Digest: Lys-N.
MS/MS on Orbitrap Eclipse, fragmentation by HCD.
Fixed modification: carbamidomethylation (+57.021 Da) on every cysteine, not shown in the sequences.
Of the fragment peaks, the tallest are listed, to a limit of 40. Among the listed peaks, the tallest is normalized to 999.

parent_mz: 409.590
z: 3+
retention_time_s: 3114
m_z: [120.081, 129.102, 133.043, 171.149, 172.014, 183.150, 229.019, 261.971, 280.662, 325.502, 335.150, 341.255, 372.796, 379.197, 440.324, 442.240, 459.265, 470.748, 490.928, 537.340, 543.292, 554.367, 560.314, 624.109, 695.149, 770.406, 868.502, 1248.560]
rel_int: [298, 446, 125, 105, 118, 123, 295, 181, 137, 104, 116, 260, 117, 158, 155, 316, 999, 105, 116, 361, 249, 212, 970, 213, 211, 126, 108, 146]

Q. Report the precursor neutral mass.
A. First m/z − 1.00728, then × 3: 1225.748 Da.

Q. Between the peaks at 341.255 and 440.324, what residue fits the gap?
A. The two peaks differ by 99.069; this matches valine (V), residue mass 99.068.

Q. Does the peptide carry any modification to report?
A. No.

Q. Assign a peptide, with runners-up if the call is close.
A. KIVVNLTGRLN
Match probability: 99%

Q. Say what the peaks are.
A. y4 at 459.265, y5 at 560.314, b5-NH3 at 537.340, y4-NH3 at 442.240, b3 at 341.255, y5-NH3 at 543.292, b5 at 554.367, b4 at 440.324, y5^2+ at 280.662, y8-H2O at 868.502

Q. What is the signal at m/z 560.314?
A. The peak at m/z 560.314 belongs to y5, i.e. the last 5 residues (TGRLN), charge 1+.

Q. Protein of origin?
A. Small ribosomal subunit protein uS8 (RPS15A, P62244), residues 60 to 70.

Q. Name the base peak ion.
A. The peak at m/z 459.265 is the ion y4, which here means the last 4 residues (GRLN), charge 1+.

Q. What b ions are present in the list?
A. b3, b4 and b5.